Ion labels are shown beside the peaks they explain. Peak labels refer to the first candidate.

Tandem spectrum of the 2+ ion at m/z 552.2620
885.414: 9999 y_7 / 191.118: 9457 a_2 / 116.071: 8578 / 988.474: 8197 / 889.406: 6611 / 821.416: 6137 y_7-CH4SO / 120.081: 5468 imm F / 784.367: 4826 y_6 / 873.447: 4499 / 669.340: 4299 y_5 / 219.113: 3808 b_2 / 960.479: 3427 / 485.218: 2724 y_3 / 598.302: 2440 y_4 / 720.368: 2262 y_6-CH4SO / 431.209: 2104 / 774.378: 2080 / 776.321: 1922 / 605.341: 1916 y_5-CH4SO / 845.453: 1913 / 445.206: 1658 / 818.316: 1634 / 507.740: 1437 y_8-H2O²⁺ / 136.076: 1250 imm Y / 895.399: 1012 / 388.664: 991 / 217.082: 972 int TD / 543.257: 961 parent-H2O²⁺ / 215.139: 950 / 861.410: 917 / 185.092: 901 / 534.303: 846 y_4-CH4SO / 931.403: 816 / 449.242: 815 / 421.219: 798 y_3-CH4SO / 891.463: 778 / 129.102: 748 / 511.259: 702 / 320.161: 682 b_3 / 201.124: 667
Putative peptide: AFTDAIRM[Oxidation]Y (0.99)
Mods: oxidation on M8; Chemical formula: C49H74N12O15S; Precursor mass error: -2.1 ppm; Backbone bonds with an ion: 5 of 8; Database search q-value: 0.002; Source protein: Protein Niban 2 (NIBAN2, Q96TA1); Protein positions: 208-216; Protein's organism: Homo sapiens; Order not fixed by the main ion series: A1-F2, R7-Y9

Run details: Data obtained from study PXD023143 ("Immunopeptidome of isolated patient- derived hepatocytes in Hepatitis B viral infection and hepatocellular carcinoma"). This one is from Homo sapiens. Experimental condition: extract: HLA-I bound peptides (immunoprecipitation). The peptides were not produced by a protease digestion step. For these measurements the instrument was Orbitrap Fusion Lumos and fragmentation was done by HCD.